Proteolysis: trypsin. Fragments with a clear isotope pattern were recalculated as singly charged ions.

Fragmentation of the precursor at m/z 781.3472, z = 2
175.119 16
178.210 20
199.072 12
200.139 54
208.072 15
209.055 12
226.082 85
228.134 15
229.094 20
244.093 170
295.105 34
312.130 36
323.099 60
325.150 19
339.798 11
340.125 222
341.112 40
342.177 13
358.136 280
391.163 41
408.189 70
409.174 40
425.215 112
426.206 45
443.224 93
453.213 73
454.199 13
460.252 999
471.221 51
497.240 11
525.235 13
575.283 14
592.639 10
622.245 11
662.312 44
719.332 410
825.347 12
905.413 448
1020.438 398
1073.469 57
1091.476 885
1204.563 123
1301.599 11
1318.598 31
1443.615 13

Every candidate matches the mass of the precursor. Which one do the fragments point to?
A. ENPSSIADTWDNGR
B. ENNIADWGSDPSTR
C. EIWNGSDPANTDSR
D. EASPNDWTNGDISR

B
b and y ions matched in the spectrum: 3 for A, 14 for B, 1 for C and 1 for D.

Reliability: 0.99
Ions assigned: 175.119 y1 +R | 460.252 y4 +PST | 575.283 y5 +D | 662.312 y6 +S | 719.332 y7 +G | 905.413 y8 +W | 453.213 y8²⁺ | 1020.438 y9 +D | 1091.476 y10 +A | 1204.563 y11 +I | 1318.598 y12 +N | 244.093 b2 +EN | 358.136 b3 +N | 471.221 b4 +I | 443.224 y4-NH3 | 1073.469 y10-H2O | 226.082 b2-H2O | 340.125 b3-H2O | 341.112 b3-NH3 | 454.199 b4-NH3 | 525.235 b5-NH3 | 825.347 b7-H2O | 200.139 NI-CO internal | 228.134 NI internal | 229.094 NN internal | 342.177 NNI internal